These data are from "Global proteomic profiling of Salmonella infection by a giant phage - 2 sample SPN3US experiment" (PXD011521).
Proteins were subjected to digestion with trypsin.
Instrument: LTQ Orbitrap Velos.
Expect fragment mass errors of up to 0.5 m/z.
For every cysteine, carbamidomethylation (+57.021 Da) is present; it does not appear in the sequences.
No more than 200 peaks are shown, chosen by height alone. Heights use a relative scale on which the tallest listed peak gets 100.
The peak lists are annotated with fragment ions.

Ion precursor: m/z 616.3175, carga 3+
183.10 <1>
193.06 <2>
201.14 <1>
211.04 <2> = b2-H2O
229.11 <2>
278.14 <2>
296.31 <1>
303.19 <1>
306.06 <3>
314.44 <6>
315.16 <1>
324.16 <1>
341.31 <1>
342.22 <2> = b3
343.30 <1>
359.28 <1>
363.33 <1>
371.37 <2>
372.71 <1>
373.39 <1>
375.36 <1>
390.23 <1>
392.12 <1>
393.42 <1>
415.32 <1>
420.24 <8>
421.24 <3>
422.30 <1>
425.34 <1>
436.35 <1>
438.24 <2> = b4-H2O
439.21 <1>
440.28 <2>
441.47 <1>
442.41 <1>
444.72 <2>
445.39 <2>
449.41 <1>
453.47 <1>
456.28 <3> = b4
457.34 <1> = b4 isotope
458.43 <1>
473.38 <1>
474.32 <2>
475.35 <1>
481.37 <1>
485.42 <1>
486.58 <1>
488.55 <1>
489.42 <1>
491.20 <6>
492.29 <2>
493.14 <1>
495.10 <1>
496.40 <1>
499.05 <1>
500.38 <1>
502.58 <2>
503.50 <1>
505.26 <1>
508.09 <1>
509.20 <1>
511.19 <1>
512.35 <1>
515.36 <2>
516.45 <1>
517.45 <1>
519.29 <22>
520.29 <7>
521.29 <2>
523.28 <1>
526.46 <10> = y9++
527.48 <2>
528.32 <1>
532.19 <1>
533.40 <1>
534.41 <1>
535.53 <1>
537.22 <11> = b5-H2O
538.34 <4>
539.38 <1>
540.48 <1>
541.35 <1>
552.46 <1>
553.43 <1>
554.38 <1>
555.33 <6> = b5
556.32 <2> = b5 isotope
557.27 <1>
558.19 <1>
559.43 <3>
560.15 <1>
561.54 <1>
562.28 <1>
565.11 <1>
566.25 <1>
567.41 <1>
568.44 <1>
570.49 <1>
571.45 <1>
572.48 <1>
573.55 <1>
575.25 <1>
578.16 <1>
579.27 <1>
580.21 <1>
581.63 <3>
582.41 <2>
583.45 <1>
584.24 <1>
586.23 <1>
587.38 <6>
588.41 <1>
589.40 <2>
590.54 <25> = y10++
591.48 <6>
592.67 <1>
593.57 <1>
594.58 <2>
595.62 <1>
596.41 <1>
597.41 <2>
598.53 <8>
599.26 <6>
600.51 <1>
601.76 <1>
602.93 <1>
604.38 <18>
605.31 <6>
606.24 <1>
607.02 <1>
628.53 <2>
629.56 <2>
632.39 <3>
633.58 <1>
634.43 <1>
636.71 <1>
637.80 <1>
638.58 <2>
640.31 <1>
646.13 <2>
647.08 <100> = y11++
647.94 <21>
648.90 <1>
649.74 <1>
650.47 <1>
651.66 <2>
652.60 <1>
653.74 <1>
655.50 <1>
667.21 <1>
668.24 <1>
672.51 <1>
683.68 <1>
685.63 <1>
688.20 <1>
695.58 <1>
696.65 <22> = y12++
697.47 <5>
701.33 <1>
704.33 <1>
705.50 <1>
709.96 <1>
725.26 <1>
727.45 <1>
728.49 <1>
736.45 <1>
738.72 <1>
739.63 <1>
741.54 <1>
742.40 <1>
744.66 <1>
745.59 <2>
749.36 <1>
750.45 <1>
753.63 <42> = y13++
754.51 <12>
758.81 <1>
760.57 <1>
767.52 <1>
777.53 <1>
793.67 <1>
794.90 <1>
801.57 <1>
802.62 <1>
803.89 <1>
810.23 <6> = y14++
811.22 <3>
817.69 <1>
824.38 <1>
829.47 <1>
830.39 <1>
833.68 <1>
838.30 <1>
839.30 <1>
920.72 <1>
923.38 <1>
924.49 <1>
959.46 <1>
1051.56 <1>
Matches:
- [+42.0106]-EGLNVLQYFISTHGAR | 0.70
Precursor neutral mass: 1845.931 Da